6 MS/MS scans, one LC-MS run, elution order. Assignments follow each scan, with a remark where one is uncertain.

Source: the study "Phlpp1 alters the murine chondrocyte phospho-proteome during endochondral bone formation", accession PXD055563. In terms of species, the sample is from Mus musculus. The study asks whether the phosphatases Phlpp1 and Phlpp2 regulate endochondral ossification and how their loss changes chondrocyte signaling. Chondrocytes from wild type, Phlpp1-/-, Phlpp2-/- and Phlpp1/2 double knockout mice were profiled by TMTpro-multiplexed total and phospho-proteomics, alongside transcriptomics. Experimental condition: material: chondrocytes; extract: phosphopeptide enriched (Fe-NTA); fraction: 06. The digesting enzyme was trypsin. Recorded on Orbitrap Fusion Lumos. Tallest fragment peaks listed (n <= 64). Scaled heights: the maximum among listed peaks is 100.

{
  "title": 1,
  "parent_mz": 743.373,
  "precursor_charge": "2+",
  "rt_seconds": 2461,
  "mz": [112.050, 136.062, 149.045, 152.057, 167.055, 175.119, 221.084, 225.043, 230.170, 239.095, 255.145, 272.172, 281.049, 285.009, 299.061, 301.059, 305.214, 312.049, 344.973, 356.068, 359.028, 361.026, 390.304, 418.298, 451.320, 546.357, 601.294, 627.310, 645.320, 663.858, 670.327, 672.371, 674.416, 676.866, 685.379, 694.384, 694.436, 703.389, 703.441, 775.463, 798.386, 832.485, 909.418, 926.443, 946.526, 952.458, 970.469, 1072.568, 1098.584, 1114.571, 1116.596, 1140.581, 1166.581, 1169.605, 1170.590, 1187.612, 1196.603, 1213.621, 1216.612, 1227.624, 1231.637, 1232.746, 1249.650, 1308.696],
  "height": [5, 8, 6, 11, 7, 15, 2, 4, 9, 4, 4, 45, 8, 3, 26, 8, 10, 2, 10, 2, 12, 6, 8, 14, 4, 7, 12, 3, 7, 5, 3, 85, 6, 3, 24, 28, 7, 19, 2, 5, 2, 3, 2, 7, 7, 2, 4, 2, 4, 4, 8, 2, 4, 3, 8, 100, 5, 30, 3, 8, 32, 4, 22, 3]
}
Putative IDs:
1. (+304.21)-IQQTGNTS(+79.97)PR: very strong, 98%
Theoretical neutral mass: 1484.7309 Da | Measured neutral mass: 1484.731 Da
Peak assignments: 272.172 (y_2), 694.384 (parent-H3PO4++), 175.119 (y_1), 418.298 (b_1), 305.214 (intact tag), 1116.596 (b_8-H3PO4), 390.304 (a_1), 546.357 (b_2), 946.526 (b_6), 674.416 (b_3), 775.463 (b_4), 255.145 (y_2-NH3), 970.469 (y_9-H3PO4), 832.485 (b_5)

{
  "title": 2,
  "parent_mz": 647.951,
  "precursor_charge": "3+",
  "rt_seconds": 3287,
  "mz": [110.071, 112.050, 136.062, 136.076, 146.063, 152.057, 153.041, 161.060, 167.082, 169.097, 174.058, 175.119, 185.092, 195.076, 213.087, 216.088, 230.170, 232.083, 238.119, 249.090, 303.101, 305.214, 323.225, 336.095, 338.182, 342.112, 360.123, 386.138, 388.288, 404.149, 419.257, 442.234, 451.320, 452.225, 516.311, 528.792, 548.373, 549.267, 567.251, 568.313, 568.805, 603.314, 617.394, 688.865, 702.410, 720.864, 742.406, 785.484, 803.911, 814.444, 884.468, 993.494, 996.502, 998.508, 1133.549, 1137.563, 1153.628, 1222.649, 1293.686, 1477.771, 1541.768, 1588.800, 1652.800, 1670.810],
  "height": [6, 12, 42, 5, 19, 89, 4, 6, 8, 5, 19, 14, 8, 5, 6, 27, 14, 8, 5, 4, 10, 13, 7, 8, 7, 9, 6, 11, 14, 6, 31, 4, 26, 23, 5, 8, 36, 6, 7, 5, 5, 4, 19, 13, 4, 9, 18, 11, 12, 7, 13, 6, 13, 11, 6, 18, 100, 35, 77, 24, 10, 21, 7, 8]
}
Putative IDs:
1. (+42.01)-METM(+15.99)AS(+79.97)PGK(+304.21)DNYR: very strong, 99%
Theoretical neutral mass: 1940.8334 Da | Measured neutral mass: 1940.831 Da
Peak assignments: 1153.628 (y_7), 1293.686 (y_9-H3PO4), 1222.649 (y_8-H3PO4), 452.225 (y_3), 174.058 (b_1), 146.063 (a_1), 175.119 (y_1), 305.214 (intact tag), 386.138 (b_3-H2O), 1541.768 (y_11-H3PO4), 303.101 (b_2), 720.864 (y_10-H3PO4++), 528.792 (y_6++), 1670.810 (y_12-H3PO4), 336.095 (internal AS(+79.97)P), 567.251 (y_4), 338.182 (y_2), 404.149 (b_3), 136.076 (imm. Y), 568.805 (y_7-NH3++), 568.313 (y_7-H2O++), 702.410 (internal PGK(+304.21)D)

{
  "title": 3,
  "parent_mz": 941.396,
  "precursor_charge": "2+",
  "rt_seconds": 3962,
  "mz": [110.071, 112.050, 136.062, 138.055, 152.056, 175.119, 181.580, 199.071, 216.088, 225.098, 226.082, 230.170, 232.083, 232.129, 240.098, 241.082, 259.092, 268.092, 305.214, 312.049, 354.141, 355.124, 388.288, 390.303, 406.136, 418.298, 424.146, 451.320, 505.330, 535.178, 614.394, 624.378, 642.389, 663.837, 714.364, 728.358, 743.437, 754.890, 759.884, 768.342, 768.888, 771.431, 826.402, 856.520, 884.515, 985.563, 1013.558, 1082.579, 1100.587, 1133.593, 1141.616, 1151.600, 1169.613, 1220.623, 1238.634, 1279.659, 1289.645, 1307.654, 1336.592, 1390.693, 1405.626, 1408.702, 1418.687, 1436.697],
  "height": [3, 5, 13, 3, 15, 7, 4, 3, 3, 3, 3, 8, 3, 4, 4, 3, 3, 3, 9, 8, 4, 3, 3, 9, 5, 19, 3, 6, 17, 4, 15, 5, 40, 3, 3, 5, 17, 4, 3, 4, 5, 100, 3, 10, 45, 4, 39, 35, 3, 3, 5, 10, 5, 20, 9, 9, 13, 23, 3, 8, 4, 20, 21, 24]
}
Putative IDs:
1. (+304.21)-ISHELESS(+79.97)S(+79.97)SEVN: weak, 40%
2. (+304.21)-ISHELESS(+79.97)SS(+79.97)EVN: very weak, 30%
3. (+304.21)-ISHELESSS(+79.97)S(+79.97)EVN: very weak, 25%
The peaks do not settle the modification site.
Measured neutral mass: 1880.777 Da
Peak assignments under the best match: 771.431 (b_4), 884.515 (b_5), 642.389 (b_3), 1013.558 (b_6), 1082.579 (b_7-H2O), 418.298 (b_1), 505.330 (b_2), 743.437 (a_4), 614.394 (a_3), 856.520 (a_5), 305.214 (intact tag), 390.303 (a_1), 624.378 (b_3-H2O), 1169.613 (b_8-H3PO4), 985.563 (a_6), 354.141 (internal SHE), 232.129 (y_2), 1100.587 (b_7), 110.071 (imm. H), 225.098 (internal SH)

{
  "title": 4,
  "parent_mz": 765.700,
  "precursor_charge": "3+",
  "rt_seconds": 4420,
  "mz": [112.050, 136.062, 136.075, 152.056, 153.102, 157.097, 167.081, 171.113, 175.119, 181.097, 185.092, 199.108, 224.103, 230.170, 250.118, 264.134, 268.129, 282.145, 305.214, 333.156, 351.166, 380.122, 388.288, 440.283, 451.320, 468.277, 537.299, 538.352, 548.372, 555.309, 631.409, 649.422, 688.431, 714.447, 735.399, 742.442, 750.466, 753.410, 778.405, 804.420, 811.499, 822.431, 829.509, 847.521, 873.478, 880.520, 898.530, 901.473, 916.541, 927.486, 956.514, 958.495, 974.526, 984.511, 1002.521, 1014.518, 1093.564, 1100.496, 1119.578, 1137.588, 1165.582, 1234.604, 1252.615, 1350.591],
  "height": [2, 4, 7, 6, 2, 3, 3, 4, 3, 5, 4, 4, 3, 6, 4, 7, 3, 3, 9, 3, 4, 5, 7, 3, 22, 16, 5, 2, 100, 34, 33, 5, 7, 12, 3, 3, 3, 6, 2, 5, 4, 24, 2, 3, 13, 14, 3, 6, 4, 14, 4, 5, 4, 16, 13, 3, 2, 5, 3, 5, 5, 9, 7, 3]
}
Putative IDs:
1. (+304.21)-YSPTS(+79.97)PTYS(+79.97)PTTPK(+304.21): strong, 90%
Theoretical neutral mass: 2294.0770 Da | Measured neutral mass: 2294.078 Da
Peak assignments: 548.372 (y_2), 555.309 (b_2), 631.409 (y_3-H2O), 822.431 (b_5-H3PO4), 451.320 (y_1), 468.277 (b_1), 305.214 (intact tag), 136.075 (imm. Y), 753.410 (b_4), 1100.496 (b_7-H2O), 181.097 (internal PT-H2O), 649.422 (y_3), 537.299 (b_2-H2O), 199.108 (internal PT), 185.092 (internal SP), 171.113 (internal PT-CO), 916.541 (y_6-H3PO4), 735.399 (b_4-H2O), 847.521 (y_5), 1014.518 (y_6), 440.283 (a_1), 167.081 (internal SP-H2O), 1350.591 (b_9-H3PO4), 157.097 (internal SP-CO), 750.466 (y_4), 829.509 (y_5-H2O)

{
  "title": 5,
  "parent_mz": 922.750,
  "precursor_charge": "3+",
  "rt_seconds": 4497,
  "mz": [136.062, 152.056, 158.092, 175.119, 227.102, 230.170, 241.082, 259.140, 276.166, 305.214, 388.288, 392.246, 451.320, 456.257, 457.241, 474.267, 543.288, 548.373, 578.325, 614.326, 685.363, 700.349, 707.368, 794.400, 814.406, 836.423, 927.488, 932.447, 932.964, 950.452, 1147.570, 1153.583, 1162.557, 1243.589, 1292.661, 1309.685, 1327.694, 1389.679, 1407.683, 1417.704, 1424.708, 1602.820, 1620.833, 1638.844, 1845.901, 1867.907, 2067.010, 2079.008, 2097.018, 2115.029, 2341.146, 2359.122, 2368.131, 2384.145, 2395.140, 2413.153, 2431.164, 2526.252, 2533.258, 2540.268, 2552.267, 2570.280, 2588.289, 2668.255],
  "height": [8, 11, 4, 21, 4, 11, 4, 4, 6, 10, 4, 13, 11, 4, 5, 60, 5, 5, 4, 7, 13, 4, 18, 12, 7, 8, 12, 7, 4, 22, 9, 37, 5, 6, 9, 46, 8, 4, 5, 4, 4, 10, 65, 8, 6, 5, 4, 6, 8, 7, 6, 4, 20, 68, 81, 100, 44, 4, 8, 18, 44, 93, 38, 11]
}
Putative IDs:
1. (+304.21)-SWESSS(+79.97)PVDRPELEAAS(+79.97)PTTR: moderate, 75%
2. (+304.21)-SWESS(+79.97)SPVDRPELEAAS(+79.97)PTTR: very weak, 20%
The peaks do not settle the modification site.
Measured neutral mass: 2765.228 Da
Peak assignments under the best match: 1620.833 (y_15-H3PO4), 474.267 (y_4), 1309.685 (y_12-H3PO4), 1153.583 (y_11-H3PO4), 950.452 (b_6-H3PO4), 175.119 (y_1), 707.368 (b_3), 685.363 (y_7-H3PO4), 392.246 (b_1), 794.400 (b_4), 927.488 (y_9-H3PO4), 305.214 (intact tag), 814.406 (y_8-H3PO4), 614.326 (y_6-H3PO4), 276.166 (y_2), 543.288 (y_5-H3PO4), 457.241 (y_4-NH3), 456.257 (y_4-H2O), 1424.708 (y_13-H3PO4), 1417.704 (b_10-H3PO4), 259.140 (y_2-NH3), 158.092 (y_1-NH3), 578.325 (b_2)

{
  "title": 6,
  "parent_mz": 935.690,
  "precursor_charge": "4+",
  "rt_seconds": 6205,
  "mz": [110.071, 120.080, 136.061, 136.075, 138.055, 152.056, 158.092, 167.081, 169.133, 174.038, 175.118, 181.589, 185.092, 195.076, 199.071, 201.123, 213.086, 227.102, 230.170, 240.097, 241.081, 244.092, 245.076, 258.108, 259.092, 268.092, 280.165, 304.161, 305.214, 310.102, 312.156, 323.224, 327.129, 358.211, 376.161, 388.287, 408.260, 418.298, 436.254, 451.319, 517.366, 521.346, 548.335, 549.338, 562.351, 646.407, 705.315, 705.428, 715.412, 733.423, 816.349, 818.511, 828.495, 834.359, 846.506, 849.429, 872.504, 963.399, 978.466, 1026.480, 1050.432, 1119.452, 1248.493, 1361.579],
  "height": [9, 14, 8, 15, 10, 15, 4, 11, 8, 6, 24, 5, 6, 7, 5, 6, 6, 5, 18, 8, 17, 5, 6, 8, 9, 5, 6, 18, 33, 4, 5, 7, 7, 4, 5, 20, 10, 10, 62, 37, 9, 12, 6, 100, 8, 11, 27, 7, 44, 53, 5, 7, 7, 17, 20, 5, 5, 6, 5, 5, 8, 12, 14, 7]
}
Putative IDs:
1. (+304.21)-MLPSLQESLDGDEK(+304.21)ELES(+79.97)SEEGGSAEER: strong, 90%
2. (+304.21)-MLPSLQESLDGDEK(+304.21)ELESS(+79.97)EEGGSAEER: very weak, 10%
The peaks do not settle the modification site.
Theoretical neutral mass: 3738.7316 Da | Measured neutral mass: 3738.731 Da
Peak assignments under the best match: 549.338 (b_2), 436.254 (b_1), 733.423 (b_4), 715.412 (b_4-H2O), 305.214 (intact tag), 705.315 (y_7), 175.118 (y_1), 846.506 (b_5), 304.161 (y_2), 241.081 (internal EE-H2O), 834.359 (y_8), 1248.493 (y_12-H3PO4), 1119.452 (y_11-H3PO4), 521.346 (a_2), 167.081 (internal PS-H2O), 408.260 (a_1), 259.092 (internal EE), 562.351 (internal EK(+304.21)), 240.097 (internal QE-H2O), 1050.432 (y_10), 258.108 (internal QE), 828.495 (b_5-H2O), 705.428 (a_4), 818.511 (a_5), 1361.579 (y_13-H3PO4), 185.092 (internal PS), 963.399 (y_9), 245.076 (internal DE), 201.123 (internal SL), 816.349 (y_8-H2O), 1026.480 (y_16-H3PO4++), 244.092 (internal EGG), 158.092 (y_1-NH3)